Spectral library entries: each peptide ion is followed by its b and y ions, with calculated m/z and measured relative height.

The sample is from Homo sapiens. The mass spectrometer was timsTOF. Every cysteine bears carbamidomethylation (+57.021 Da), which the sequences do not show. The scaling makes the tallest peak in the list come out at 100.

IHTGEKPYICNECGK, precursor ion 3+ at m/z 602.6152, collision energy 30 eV
364.165=67 [y_3]
493.208=30 [y_4]
634.792=89 [y_10^2]
666.357=62 [b_6]
767.281=51 [y_6]
778.348=100 [y_13^2]
880.365=51 [y_7]
1043.428=25 [y_8]
1140.481=75 [y_9]

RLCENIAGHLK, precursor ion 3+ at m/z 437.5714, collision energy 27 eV
260.197=48 [y_2]
270.192=15 [b_2]
397.256=38 [y_3]
430.223=66 [b_3]
454.277=84 [y_4]
525.314=49 [y_5]
559.266=29 [b_4]
638.398=19 [y_6]
673.309=100 [b_5]
752.441=19 [y_7]
786.393=24 [b_6]

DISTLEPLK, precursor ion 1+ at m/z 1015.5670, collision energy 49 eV
229.118=64 [b_2]
357.250=58 [y_3]
486.292=65 [y_4]
599.376=48 [y_5]
659.325=82 [b_6]
756.377=30 [b_7]
869.461=100 [b_8]
900.540=59 [y_8]

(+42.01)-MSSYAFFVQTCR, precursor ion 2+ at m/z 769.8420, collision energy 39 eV
261.090=46 [b_2]
335.150=42 [y_2]
348.122=70 [b_3]
436.197=44 [y_3]
511.186=53 [b_4]
564.256=93 [y_4]
582.223=54 [b_5]
663.324=80 [y_5]
729.291=50 [b_6]
810.393=51 [y_6]
876.360=9 [b_7]
957.461=100 [y_7]
1028.498=86 [y_8]
1191.562=25 [y_9]
1278.594=28 [y_10]

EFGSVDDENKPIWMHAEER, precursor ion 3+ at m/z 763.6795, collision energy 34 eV
479.714=83 [y_7^2]
750.294=52 [b_7]
772.341=68 [y_6]
827.886=98 [y_13^2]
885.399=100 [y_14^2]
934.933=65 [y_15^2]
958.420=73 [y_7]
978.449=49 [y_16^2]
1006.960=54 [y_17^2]
1168.557=47 [y_9]

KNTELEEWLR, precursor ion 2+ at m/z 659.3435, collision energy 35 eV
243.145=37 [b_2]
344.193=52 [b_3]
473.235=52 [b_4]
474.282=65 [y_3]
603.325=62 [y_4]
715.362=100 [b_6]
732.367=80 [y_5]
845.452=90 [y_6]
974.494=59 [y_7]
1075.542=72 [y_8]
1189.585=31 [y_9]

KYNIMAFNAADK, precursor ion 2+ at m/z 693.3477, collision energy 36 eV
262.140=65 [y_2]
404.214=65 [y_4]
406.208=57 [b_3]
650.333=63 [b_5]
721.370=73 [b_6]
736.362=100 [y_7]
867.403=45 [y_8]
868.439=49 [b_7]
980.487=68 [y_9]
1094.530=74 [y_10]
1257.593=25 [y_11]

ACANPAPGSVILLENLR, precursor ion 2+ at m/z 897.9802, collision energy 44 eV
514.208=42 [b_5]
531.289=51 [y_4]
644.373=29 [y_5]
682.298=31 [b_7]
739.319=41 [b_8]
757.457=100 [y_6]
826.351=61 [b_9]
870.541=40 [y_7]
969.609=39 [y_8]
1038.504=7 [b_11]
1056.641=12 [y_9]
1113.663=23 [y_10]
1507.757=37 [b_15]

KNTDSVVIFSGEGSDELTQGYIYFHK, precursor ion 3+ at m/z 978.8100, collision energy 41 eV
284.172=28 [y_2]
431.240=91 [y_3]
459.220=23 [b_4]
528.269=65 [y_8^2]
578.793=88 [y_9^2]
594.303=43 [y_4]
645.320=37 [b_6]
707.388=100 [y_5]
744.389=70 [b_7]
768.862=83 [b_15^2]
829.396=88 [y_14^2]
833.384=34 [b_16^2]
857.473=36 [b_8]
870.451=46 [y_6]
889.926=75 [b_17^2]
922.429=78 [y_16^2]
927.472=32 [y_7]
1004.479=39 [b_19^2]
1004.541=55 [b_9]
1032.990=76 [b_20^2]
1039.479=78 [y_18^2]
1055.531=26 [y_8]
1091.573=60 [b_10]
1096.021=46 [y_19^2]
1148.595=40 [b_11]
1156.579=53 [y_9]
1195.089=86 [y_21^2]